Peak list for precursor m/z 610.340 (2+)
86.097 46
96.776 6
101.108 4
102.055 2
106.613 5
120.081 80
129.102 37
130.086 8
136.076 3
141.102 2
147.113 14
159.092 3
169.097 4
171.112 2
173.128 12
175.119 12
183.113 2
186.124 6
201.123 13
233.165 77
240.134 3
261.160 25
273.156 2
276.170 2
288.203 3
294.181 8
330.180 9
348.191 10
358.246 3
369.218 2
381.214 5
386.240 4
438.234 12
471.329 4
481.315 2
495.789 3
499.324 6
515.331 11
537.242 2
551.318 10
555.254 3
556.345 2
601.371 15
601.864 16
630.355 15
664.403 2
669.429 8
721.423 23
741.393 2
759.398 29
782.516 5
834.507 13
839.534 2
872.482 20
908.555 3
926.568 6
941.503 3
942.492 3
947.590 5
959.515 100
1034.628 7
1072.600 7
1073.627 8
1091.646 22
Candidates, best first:
#1 FLSLEDNLLR | 99%
Chemical formula: C55H90N14O17
Matched intensity: 61%
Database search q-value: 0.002
Measured neutral mass: 1218.665 Da
Order not shown by the fragments: N7-L8
Peak identities: {"86.10": "immonium L/I", "102.06": "immonium E", "120.08": "immonium F", "173.13": "int. LS-CO", "175.12": "y1", "183.11": "int. LS-H2O", "201.12": "int. LS", "233.17": "a2", "261.16": "b2", "288.20": "y2", "330.18": "b3-H2O", "348.19": "b3", "515.33": "y4", "630.36": "y5", "741.39": "y6-H2O", "759.40": "y6", "872.48": "y7", "941.50": "y8-H2O", "942.49": "y8-NH3", "959.52": "y8", "1072.60": "y9"}

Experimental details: Experimental condition: organism: Synechococcus; treatment: cyanophage infection. Enzyme: trypsin. The spectra come from Q Exactive, and fragmentation was by HCD.